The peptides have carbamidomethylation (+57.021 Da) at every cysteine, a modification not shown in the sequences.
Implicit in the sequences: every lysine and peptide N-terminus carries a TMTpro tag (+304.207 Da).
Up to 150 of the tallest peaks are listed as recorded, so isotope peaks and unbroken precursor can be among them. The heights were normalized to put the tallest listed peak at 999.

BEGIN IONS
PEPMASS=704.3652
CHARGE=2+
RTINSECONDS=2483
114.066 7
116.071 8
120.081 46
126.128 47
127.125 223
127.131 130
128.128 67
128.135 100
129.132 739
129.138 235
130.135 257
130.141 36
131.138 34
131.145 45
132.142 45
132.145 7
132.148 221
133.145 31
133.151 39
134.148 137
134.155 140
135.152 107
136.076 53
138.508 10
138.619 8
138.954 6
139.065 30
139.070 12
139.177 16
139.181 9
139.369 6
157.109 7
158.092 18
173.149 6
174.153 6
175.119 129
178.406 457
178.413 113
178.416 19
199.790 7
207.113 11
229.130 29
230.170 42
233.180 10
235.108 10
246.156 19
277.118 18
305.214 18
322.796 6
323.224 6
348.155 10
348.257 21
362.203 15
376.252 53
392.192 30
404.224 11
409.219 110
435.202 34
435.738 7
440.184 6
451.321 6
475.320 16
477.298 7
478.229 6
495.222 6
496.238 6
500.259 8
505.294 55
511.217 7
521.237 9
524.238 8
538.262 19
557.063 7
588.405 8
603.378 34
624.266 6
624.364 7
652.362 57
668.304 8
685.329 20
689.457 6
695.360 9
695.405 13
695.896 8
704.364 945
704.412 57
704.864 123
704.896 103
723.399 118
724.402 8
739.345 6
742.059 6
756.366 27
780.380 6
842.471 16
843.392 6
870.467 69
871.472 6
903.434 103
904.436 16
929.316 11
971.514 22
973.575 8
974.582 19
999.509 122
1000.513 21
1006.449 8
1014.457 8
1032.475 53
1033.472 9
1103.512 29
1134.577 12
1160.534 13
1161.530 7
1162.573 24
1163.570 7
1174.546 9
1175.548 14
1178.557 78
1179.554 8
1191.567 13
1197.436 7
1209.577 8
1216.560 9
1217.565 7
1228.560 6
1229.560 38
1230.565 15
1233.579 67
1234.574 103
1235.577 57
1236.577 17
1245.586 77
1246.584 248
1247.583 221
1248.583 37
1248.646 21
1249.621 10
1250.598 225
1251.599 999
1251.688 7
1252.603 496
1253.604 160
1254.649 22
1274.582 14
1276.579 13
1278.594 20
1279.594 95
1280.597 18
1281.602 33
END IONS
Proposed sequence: AEFAFEYAR [high, 99%]
Mods: only the fixed ones; Matched intensity: 53%; Cleavages seen: 8 of 8; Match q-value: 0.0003; Protein: Isocitrate dehydrogenase [NAD] subunit alpha, mitochondrial (IDH3A, P50213); Residues: 180-188; Precursor neutral mass: 1406.716 Da; Cleavage: one end was not made by the enzyme; Residues the ladder does not order: none
Marked peaks:
imm(F)	120.081
reporter ion	126.128
reporter ion	127.125
reporter ion	127.131
reporter ion	128.128
reporter ion	128.135
reporter ion	129.132
reporter ion	129.138
reporter ion	130.135
reporter ion	130.141
reporter ion	131.138
reporter ion	131.145
reporter ion	132.142
reporter ion	132.145
reporter ion	132.148
reporter ion	133.145
reporter ion	133.151
reporter ion	134.148
reporter ion	134.155
reporter ion	135.152
imm(Y)	136.076
y1-18	157.109
y1-17	158.092
y1	175.119
y2-17	229.130
y2	246.156
cleaved tag	305.214
EFA internal	348.155
a1	348.257
b1	376.252
y3-17	392.192
y3	409.219
FEY internal	440.184
a2	477.298
EFAF internal	495.222
b2	505.294
AFEY internal	511.217
y4-17	521.237
y4	538.262
a3	624.364
b3	652.362
y5-17	668.304
y5	685.329
prec-18(2+)	695.360
a4	695.405
prec(2+)	704.364
prec(2+) iso1	704.864
b4	723.399
b4 iso1	724.402
y6-17	739.345
y6	756.366
a5	842.471
b5	870.467
b5 iso1	871.472
y7	903.434
y7 iso1	904.436
a6	971.514
b6	999.509
b6 iso1	1000.513
y8-18	1014.457
y8	1032.475
y8 iso1	1033.472
a7	1134.577
b7	1162.573
b7 iso1	1163.570

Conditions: The sample is from Homo sapiens. Experimental condition: strain: HCT116; material: cell lysate; extract: soluble fraction after 48-58 °C heat gradient; multiplexed treatments: water control, O-acetyl-ADP-ribose, ADP-ribose, nicotinamide, NAD, AMP (1 mM each). Digest: trypsin. Acquisition details: instrument Orbitrap Fusion Lumos, fragmentation HCD.